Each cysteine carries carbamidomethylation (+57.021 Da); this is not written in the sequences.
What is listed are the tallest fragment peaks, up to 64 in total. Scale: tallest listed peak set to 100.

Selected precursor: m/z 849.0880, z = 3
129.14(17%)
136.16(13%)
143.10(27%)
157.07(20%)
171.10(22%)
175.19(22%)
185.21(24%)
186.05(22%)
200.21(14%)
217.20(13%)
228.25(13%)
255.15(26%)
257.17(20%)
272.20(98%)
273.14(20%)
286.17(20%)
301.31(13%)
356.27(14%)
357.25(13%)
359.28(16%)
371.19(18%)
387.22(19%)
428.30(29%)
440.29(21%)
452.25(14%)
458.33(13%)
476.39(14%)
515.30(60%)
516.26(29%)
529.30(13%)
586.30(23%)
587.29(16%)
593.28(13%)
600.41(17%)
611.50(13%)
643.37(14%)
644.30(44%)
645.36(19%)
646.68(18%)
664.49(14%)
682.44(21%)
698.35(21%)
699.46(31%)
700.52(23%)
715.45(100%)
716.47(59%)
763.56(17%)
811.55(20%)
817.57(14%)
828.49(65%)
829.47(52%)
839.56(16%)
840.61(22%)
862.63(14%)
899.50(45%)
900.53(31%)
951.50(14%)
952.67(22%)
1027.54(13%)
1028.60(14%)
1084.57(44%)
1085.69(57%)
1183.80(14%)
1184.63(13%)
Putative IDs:
1) AVDTAQIYDNEAAVGQAIAESGVPR | very high
Modified residues: none
Error: -1.4 ppm
Explained intensity: 57%
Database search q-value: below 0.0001
Stretches of unproven order: A1-V2, Y8-A13
Assignments:
129.14(17%) = unassigned
136.16(13%) = imm. Y
143.10(27%) = a2
157.07(20%) = unassigned
171.10(22%) = b2
175.19(22%) = y1
185.21(24%) = unassigned
186.05(22%) = unassigned
200.21(14%) = unassigned
217.20(13%) = unassigned
228.25(13%) = unassigned
255.15(26%) = y2-NH3
257.17(20%) = unassigned
272.20(98%) = y2
273.14(20%) = unassigned
286.17(20%) = b3
301.31(13%) = unassigned
356.27(14%) = unassigned
357.25(13%) = unassigned
359.28(16%) = unassigned
371.19(18%) = y3
387.22(19%) = b4
428.30(29%) = y4
440.29(21%) = b5-H2O
452.25(14%) = unassigned
458.33(13%) = b5
476.39(14%) = unassigned
515.30(60%) = y5
516.26(29%) = unassigned
529.30(13%) = unassigned
586.30(23%) = b6
587.29(16%) = unassigned
593.28(13%) = unassigned
600.41(17%) = unassigned
611.50(13%) = unassigned
643.37(14%) = unassigned
644.30(44%) = y6
645.36(19%) = y6 iso1
646.68(18%) = unassigned
664.49(14%) = unassigned
682.44(21%) = unassigned
698.35(21%) = y7-NH3
699.46(31%) = b7
700.52(23%) = unassigned
715.45(100%) = y7
716.47(59%) = y7 iso1
763.56(17%) = unassigned
811.55(20%) = unassigned
817.57(14%) = unassigned
828.49(65%) = y8
829.47(52%) = unassigned
839.56(16%) = unassigned
840.61(22%) = unassigned
862.63(14%) = unassigned
899.50(45%) = y9
900.53(31%) = y9 iso1
951.50(14%) = b19++
952.67(22%) = unassigned
1027.54(13%) = y10
1028.60(14%) = unassigned
1084.57(44%) = y11
1085.69(57%) = unassigned
1183.80(14%) = y12
1184.63(13%) = y12 iso1

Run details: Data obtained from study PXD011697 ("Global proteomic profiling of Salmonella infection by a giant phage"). Experimental condition: organism: Salmonella enterica serovar Typhimurium; material: cells; medium: M9CA medium with glucose. The digestion used trypsin. Spectrometer: Orbitrap Fusion Lumos. Fragment tolerance: 0.5 m/z.